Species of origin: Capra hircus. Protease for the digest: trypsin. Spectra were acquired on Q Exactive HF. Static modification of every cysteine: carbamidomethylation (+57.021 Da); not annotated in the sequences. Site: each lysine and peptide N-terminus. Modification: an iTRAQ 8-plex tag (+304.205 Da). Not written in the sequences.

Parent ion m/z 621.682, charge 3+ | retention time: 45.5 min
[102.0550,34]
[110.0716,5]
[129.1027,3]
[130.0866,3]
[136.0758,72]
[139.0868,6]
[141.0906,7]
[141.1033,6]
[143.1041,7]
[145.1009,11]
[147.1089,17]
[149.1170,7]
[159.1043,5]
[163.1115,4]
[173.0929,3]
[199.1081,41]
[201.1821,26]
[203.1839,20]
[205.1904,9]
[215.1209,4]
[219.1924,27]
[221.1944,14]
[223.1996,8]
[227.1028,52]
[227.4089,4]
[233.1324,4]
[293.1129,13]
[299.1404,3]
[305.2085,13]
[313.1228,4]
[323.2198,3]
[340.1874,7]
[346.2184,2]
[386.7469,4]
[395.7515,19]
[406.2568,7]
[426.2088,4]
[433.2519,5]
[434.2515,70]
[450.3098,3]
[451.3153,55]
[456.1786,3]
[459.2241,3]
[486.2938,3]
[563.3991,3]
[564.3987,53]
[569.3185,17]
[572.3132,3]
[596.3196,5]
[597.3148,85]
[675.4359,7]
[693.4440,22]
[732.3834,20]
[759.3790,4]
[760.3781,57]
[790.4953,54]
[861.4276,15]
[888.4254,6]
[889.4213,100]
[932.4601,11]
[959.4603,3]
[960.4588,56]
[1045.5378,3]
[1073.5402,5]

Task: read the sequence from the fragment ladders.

The neutral mass calculated from the precursor m/z 621.682 and charge 3+ is 1862.024 Da.

For the y series, read from the C-terminus and start from water plus a proton (19.018):
y1 451.3153: +432.2975 = K(+304.21)
y2 564.3987: +113.0834 = L/I
y3 693.4440: +129.0453 = E
y4 790.4953: +97.0513 = P
From the end of the y ladder to the whole peptide (MH+): 1072.54 = a stretch of undetermined residues

b fragments, read from the N-terminus, starting with one proton (1.007):
b1 434.2515: +433.2442 = E with the terminal +304.21
b2 597.3148: +163.0633 = Y
b3 760.3781: +163.0633 = Y
b4 889.4213: +129.0432 = E
b5 960.4588: +71.0375 = A
b6 1073.5402: +113.0814 = L/I

With a calculated mass of 1862.029 Da, EYYEALPELK is the matched peptide. These steps cannot tell L from I.

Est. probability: 99%
Fragment ions:
102.0550: E immonium
136.0758: Y immonium
199.1081: int PE-CO
227.1028: int PE
293.1129: int YE
305.2085: whole tag
340.1874: int LPE
386.7469: y4-H2O(2+)
395.7515: y4(2+)
406.2568: a1
434.2515: b1
451.3153: y1
564.3987: y2
569.3185: a2
597.3148: b2
675.4359: y3-H2O
693.4440: y3
732.3834: a3
760.3781: b3
790.4953: y4
861.4276: a4
889.4213: b4
932.4601: a5
960.4588: b5
1073.5402: b6